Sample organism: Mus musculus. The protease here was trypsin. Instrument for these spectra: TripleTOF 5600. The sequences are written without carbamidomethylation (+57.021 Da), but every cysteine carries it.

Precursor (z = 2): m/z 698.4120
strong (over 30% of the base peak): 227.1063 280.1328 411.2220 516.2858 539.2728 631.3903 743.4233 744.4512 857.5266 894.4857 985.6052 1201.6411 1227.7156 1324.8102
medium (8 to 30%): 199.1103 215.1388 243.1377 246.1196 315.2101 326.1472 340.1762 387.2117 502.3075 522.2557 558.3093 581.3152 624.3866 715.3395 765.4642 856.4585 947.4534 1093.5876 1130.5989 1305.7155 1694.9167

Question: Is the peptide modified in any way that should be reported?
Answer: No, none to report.

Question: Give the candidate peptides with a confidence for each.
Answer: APELQLLETLLR 99%

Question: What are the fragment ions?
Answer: 280.1328 is b(3)-H2O+, 411.2220 is b(4)+, 522.2557 is b(5)-NH3+, 539.2728 is b(5)+, 744.4512 is y(6)+, 765.4642 is b(7)+, 857.5266 is y(7)+, 894.4857 is b(8)+, 985.6052 is y(8)+, 1227.7156 is y(10)+

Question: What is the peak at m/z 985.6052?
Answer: It is y(8)+ at m/z 985.6052: the last 8 residues (QLLETLLR), charge 1+.

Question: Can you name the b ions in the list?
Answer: b4, b5, b7 and b8.